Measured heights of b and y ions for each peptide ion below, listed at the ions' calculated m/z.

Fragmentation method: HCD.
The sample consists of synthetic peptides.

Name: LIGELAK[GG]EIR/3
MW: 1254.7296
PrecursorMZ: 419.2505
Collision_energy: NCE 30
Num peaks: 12
175.119 39 y1
227.175 20 b2
288.203 31 y2
365.714 30 y5²⁺
417.246 57 y3
422.256 39 y6²⁺
486.777 17 y7²⁺
515.288 21 y8²⁺
659.383 68 y4
730.421 100 y5
843.505 39 y6
1029.569 27 y8

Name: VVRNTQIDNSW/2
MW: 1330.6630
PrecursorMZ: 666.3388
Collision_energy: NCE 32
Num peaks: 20
199.144 6 b2
205.097 60 y1
292.129 60 y2
349.701 9 b6²⁺
355.245 10 b3
406.172 4 y3
406.243 3 b7²⁺
463.756 6 b8²⁺
469.288 7 b4
520.778 4 b9²⁺
521.199 2 y4
564.294 15 b10²⁺
570.336 15 b5
698.394 77 b6
811.478 63 b7
926.505 100 b8
1040.548 59 b9
1127.580 36 b10
1133.533 8 y9
1232.602 2 y10

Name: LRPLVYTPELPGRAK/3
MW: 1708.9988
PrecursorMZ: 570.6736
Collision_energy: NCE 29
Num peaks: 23
147.113 4 y1
264.666 19 y5²⁺
270.192 5 b2
290.202 1 b5²⁺
321.208 6 y6²⁺
371.734 6 b6²⁺
422.258 17 b7²⁺
431.272 3 y4
434.256 55 y8²⁺
470.784 1 b8²⁺
480.329 4 b4
484.780 8 y9²⁺
528.325 100 y5
535.306 4 b9²⁺
579.398 34 b5
641.409 25 y6
742.461 38 b6
770.452 13 y7
843.509 42 b7
867.505 55 y8
968.552 4 y9
1069.604 24 b9
1182.688 4 b10

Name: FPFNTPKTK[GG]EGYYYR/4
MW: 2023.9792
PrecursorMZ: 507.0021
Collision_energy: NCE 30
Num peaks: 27
175.119 13 y1
245.128 35 b2
251.126 6 y3²⁺
332.658 2 y4²⁺
338.182 40 y2
392.197 3 b3
435.559 5 b10³⁺
501.246 100 y3
506.240 3 b4
507.256 14 y11³⁺
588.314 3 b9²⁺
597.283 6 y8²⁺
607.287 5 b5
626.644 59 y14³⁺
652.835 8 b10²⁺
661.330 7 y9²⁺
664.309 26 y4
681.346 14 b11²⁺
709.857 70 y10²⁺
721.330 48 y5
760.381 31 y11²⁺
817.402 49 y12²⁺
850.373 14 y6
890.936 32 y13²⁺
1092.511 3 y7
1193.559 4 y8
1418.706 2 y10

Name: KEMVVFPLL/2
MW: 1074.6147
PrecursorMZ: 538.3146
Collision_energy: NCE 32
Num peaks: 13
132.102 13 y1
245.186 7 y2
258.145 3 b2
342.239 22 y3
367.699 2 b6²⁺
389.185 3 b3
416.225 1 b7²⁺
488.254 7 b4
489.307 7 y4
587.322 29 b5
734.391 100 b6
831.443 3 b7
944.527 10 b8

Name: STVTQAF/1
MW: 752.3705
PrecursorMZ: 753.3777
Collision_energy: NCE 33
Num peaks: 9
166.086 93 y1
189.087 89 b2
237.123 13 y2
288.155 50 b3
365.182 26 y3
389.203 100 b4
466.230 28 y4
517.262 17 b5
588.299 48 b6